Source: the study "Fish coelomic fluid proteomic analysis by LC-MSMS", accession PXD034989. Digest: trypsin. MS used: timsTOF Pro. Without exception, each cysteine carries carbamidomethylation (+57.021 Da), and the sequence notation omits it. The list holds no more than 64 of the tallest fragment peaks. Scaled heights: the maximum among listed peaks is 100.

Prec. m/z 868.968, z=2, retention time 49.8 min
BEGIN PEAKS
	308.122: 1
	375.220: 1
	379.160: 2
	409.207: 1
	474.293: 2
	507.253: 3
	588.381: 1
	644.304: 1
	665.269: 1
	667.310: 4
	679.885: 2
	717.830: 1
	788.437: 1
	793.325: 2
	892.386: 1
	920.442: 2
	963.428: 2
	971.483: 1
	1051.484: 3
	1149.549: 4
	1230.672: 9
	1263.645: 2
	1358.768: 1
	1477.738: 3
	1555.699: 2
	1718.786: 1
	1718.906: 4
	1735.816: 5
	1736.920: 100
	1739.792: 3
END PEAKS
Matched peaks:
308.122,b3
375.220,y3
379.160,b4
474.293,y4
507.253,b5
679.885,y12^2
920.442,b9
1051.484,b10
1230.672,y11
1263.645,b12
1358.768,y12
1477.738,b14
1736.920,parent
Peptide candidates:
- YSGAKPTTNMVIVDIK - 99%
Modified residues: none | Formula: C77H129N19O24S | Intensity explained: 78% | Order taken from the database: Y1-G3, P6-N9, V11-I12, I15-K16